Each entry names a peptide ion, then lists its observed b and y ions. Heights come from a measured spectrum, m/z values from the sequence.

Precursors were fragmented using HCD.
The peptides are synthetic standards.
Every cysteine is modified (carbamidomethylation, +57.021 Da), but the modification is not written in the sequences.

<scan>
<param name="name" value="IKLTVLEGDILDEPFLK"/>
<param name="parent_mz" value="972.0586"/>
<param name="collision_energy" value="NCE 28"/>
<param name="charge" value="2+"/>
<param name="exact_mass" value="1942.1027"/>
<moz>147.11 242.19 260.20 355.27 456.32 504.32 555.39 633.36 668.47 748.39 768.93 797.51 861.47 915.52 969.56 974.56 1082.65 1089.58 1146.60 1195.73 1275.65 1310.76 1388.73 1439.80 1487.80 1588.85 1701.93</moz>
<h>132 432 71 270 76 728 666 519 328 198 55 441 222 271 202 285 108 176 937 109 863 290 1000 265 260 282 248</h>
<annotation>"y1" "b2" "y2" "b3" "b4" "y4" "b5" "y5" "b6" "y6" "b14++" "b7" "y7" "y16++" "b9" "y8" "b10" "y9" "y10" "b11" "y11" "b12" "y12" "b13" "y13" "y14" "y15"</annotation>
</scan>

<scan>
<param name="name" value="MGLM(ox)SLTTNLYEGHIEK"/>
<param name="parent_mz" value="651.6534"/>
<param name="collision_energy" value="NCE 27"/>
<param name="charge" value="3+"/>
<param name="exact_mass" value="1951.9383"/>
<moz>147.11 189.07 276.16 292.16 302.15 389.24 438.22 449.19 494.76 526.30 536.22 583.32 602.30 649.30 652.83 709.37 712.36 750.35 752.89 826.40 851.40 875.43 882.95 903.92 911.46 965.44 988.51 1078.53 1102.55 1203.60 1304.65</moz>
<h>228 162 87 36 167 90 163 126 117 77 40 382 87 125 154 103 480 88 257 223 69 1000 58 43 186 185 212 125 141 82 93</h>
<annotation>"y1" "b2" "y2" "y5++" "b3" "y3" "y7++" "b4" "y8++" "y4" "b5" "y5" "y10++" "b6" "y11++" "y12++" "y6" "b7" "y13++" "y14++" "b8" "y7" "y15++" "b16++" "y16++" "b9" "y8" "b10" "y9" "y10" "y11"</annotation>
</scan>

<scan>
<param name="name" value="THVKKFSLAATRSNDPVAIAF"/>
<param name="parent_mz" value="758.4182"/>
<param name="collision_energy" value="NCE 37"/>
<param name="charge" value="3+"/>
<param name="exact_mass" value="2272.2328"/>
<moz>166.09 237.12 239.11 338.18 466.28 471.28 594.37 741.44 828.94 877.47 927.01 962.52 1012.59</moz>
<h>500 222 668 430 53 43 61 70 1000 191 174 368 43</h>
<annotation>"y1" "y2" "b2" "b3" "b4" "b8++" "b5" "b6" "b15++" "b16++" "b17++" "b18++" "b9"</annotation>
</scan>

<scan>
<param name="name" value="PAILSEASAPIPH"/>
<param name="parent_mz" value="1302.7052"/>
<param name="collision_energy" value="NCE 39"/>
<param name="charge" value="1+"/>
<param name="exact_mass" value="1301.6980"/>
<moz>156.08 169.10 253.13 282.18 366.21 395.27 463.27 482.30 611.34 682.38</moz>
<h>444 683 1000 749 20 160 52 87 56 65</h>
<annotation>"y1" "b2" "y2" "b3" "y3" "b4" "y4" "b5" "b6" "b7"</annotation>
</scan>

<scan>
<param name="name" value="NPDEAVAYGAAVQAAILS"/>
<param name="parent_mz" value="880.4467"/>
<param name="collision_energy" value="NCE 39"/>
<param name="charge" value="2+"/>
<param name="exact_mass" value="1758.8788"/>
<moz>106.05 212.10 219.13 327.13 456.17 527.21 626.28 697.32 860.38 917.40 988.44 1059.47</moz>
<h>258 671 596 275 489 556 513 736 518 970 1000 959</h>
<annotation>"y1" "b2" "y2" "b3" "b4" "b5" "b6" "b7" "b8" "b9" "b10" "b11"</annotation>
</scan>